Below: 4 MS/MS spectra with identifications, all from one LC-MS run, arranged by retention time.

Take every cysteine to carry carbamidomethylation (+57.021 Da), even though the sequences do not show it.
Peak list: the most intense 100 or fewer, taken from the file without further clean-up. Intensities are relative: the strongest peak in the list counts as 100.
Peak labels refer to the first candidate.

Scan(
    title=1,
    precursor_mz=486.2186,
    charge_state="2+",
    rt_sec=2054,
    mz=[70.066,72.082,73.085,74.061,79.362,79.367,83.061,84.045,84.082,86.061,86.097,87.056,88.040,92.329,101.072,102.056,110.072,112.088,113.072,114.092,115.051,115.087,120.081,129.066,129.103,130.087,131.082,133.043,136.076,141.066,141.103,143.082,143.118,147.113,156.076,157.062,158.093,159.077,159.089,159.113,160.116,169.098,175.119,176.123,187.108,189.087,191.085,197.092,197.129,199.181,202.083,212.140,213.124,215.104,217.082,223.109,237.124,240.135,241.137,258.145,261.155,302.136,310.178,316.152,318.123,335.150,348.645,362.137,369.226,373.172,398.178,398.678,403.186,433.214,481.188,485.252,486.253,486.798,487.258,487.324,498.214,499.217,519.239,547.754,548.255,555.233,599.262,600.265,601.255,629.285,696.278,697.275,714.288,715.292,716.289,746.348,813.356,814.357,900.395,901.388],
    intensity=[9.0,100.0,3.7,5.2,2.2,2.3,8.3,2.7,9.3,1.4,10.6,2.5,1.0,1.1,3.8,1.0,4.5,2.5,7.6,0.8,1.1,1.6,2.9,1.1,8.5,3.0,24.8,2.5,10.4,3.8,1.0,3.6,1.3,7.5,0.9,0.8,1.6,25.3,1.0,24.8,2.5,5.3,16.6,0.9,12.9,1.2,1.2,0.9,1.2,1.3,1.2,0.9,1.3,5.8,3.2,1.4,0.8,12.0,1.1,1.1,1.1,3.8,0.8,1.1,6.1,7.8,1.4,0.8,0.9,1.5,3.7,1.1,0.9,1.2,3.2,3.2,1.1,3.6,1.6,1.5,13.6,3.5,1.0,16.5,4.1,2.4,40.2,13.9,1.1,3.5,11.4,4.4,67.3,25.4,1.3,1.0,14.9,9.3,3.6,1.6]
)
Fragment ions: 175.119 = y1 +R, 335.150 = y2 +C, 498.214 = y3 +Y, 599.262 = y4 +T, 714.288 = y5 +D, 813.356 = y6 +V, 900.395 = y7 +S, 159.077 = b2 +AS, 258.145 = b3 +V, 373.172 = b4 +D, 158.093 = y1-17, 318.123 = y2-17, 481.188 = y3-17, 696.278 = y5-18, 348.645 = y5-18^2, 398.178 = y6-18^2, 141.066 = b2-18, 240.135 = b3-18, 131.082 = a2, 159.113 = internal SV-28, 169.098 = internal SV-18, 187.108 = internal SV, 189.087 = internal DT-28, 215.104 = internal VD, 217.082 = internal DT, 302.136 = internal SVD, 316.152 = internal VDT, 403.186 = internal SVDT, 72.082 = Imm-V, 74.061 = Imm-T, 88.040 = Imm-D, 112.088 = Imm-R-17, 133.043 = Imm-C(cam), 136.076 = Imm-Y, 73.085 = Imm-V 13C, 160.116 = internal SV-28 13C, 176.123 = y1 13C, 241.137 = b3-18 13C, 398.678 = y6-18^2 13C, 499.217 = y3 13C, 600.265 = y4 13C, 697.275 = y5-18 13C, 715.292 = y5 13C, 716.289 = y5 13C2, 814.357 = y6 13C
ID: ASVDTYCR
Reliability: 99%
PTMs: only the fixed ones
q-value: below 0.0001

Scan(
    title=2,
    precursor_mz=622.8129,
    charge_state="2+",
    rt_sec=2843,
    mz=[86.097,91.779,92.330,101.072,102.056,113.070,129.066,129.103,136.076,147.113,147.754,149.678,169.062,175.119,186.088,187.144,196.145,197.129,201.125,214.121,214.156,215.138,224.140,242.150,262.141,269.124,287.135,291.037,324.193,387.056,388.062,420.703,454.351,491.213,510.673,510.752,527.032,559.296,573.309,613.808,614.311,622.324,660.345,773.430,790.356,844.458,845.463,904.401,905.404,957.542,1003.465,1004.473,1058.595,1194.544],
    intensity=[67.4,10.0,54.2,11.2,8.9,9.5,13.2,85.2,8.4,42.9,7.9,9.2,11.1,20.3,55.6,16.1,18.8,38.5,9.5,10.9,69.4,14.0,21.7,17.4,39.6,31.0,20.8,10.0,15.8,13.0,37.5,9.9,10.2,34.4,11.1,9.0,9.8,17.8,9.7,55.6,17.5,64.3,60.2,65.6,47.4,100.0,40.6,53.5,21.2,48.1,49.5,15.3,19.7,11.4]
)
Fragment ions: 147.113 = y1 +K, 262.141 = y2 +D, 491.213 = y4 +ND, 790.356 = y7 +GEI, 904.401 = y8 +N, 1003.465 = y9 +V, 242.150 = b2 +QL, 129.103 = y1-18, 224.140 = b2-18, 324.193 = b3-17, 101.072 = a1, 214.156 = a2, 613.808 = parent-18^2, 86.097 = Imm-L/I, 102.056 = Imm-E, 614.311 = parent-18^2 13C, 905.404 = y8 13C, 1004.473 = y9 13C
ID: QLVNGEINDDK
Reliability: 99%
PTMs: none
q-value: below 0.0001

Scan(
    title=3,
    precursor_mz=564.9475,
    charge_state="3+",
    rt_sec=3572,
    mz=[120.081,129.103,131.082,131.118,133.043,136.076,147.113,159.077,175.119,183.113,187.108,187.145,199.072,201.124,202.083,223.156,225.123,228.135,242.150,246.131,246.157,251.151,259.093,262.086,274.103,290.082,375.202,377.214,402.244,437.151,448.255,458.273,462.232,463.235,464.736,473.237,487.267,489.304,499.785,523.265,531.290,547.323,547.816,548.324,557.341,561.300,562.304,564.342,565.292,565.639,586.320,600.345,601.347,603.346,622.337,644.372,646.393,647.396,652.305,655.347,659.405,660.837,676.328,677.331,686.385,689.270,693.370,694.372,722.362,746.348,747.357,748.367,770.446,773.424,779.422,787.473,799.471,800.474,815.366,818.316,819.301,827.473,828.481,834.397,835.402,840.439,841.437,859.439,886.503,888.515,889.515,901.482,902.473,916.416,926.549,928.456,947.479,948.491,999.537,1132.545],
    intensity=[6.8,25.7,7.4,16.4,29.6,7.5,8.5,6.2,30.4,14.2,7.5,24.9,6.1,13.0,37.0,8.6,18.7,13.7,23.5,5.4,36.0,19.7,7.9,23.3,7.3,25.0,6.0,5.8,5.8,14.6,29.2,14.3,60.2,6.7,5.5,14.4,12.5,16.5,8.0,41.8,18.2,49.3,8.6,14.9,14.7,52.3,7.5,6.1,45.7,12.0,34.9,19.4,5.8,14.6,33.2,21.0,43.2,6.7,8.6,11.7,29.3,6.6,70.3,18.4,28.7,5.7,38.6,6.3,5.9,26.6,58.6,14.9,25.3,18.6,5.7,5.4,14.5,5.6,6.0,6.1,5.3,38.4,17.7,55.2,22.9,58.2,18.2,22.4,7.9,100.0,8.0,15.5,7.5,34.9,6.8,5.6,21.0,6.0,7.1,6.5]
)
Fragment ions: 175.119 = y1 +R, 246.157 = y2 +A, 375.202 = y3 +E, 462.232 = y4 +S, 561.300 = y5 +V, 676.328 = y6 +D, 834.397 = y8 +SA, 947.479 = y9 +L, 473.237 = b4, 586.320 = b5 +L, 746.348 = b6 +C, 859.439 = b7 +L, 928.456 = b8-18, 464.736 = b8-18^2, 274.103 = internal SAD, 133.043 = Imm-C(cam), 463.235 = y4 13C, 562.304 = y5 13C, 677.331 = y6 13C, 835.402 = y8 13C, 948.491 = y9 13C
ID: KETNLCLSADVSEAR
Reliability: 99%
PTMs: only the fixed ones
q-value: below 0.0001
Likely also present: LNQELENLR/2 at m/z 564.81, with 228.135 = b2, 402.244 = y3, 531.290 = y4, 644.372 = y5, 901.482 = y7

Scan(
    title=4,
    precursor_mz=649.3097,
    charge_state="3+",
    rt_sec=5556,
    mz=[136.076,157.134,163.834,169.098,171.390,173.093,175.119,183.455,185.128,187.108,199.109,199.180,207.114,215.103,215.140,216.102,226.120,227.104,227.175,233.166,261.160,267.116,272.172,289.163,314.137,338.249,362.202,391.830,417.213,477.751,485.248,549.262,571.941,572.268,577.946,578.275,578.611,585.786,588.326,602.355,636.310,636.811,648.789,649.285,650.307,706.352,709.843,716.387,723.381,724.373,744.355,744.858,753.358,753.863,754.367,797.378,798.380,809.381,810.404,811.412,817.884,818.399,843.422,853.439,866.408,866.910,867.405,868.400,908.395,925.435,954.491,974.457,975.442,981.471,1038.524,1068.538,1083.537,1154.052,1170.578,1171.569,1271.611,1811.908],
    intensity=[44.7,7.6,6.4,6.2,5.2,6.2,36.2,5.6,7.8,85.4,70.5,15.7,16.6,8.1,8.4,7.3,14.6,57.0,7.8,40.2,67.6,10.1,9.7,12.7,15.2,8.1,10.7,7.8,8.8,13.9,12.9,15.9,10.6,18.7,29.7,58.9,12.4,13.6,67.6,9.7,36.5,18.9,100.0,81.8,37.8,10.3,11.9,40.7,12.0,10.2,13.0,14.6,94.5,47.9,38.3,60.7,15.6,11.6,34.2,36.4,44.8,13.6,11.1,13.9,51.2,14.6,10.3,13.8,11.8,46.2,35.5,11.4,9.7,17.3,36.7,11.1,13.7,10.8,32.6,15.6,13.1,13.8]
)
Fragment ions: 175.119 = y1 +R, 289.163 = y2 +N, 588.326 = y4 +WL, 716.387 = y5 +Q, 853.439 = y6 +H, 954.491 = y7 +T, 477.751 = y7^2, 1083.537 = y8 +E, 1170.578 = y9 +S, 585.786 = y9^2, 1271.611 = y10 +T, 636.310 = y10^2, 709.843 = y11^2 +F, 753.358 = y12^2 +S, 817.884 = y13^2 +E, 866.408 = y14^2 +P, 577.946 = y14^3, 215.103 = b2 +DV, 744.355 = y12-18^2, 187.108 = a2, 199.109 = internal PE-28, 227.104 = internal PE, 314.137 = internal PES, 649.285 = internal PESFTS, 578.275 = y14^3 13C, 578.611 = y14^3 13C2, 636.811 = y10^2 13C, 744.858 = y12-18^2 13C, 753.863 = y12^2 13C, 754.367 = y12^2 13C2, 866.910 = y14^2 13C, 867.405 = y14^2 13C2
ID: DVPESFTSETHQWLNR
Reliability: 99%
PTMs: none
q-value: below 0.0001

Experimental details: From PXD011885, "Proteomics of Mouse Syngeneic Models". Derived from Mus musculus. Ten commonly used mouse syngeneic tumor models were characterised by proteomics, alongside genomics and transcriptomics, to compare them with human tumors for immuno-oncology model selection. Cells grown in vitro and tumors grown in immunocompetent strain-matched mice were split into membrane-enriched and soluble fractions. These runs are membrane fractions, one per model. Lysis in 100 mM sodium carbonate; 20,000 g pellet as membrane fraction solubilised in RIPA; FASP digestion with trypsin/LysC; nano-LC C18 EASY-Spray column on Q Exactive, label-free (LFQ). Sample details: strain: A20; tumor type: B cell lymphoma; extract: membrane-enriched fraction. Cleavage enzyme: trypsin. Fragmentation by HCD; spectra measured on Q Exactive.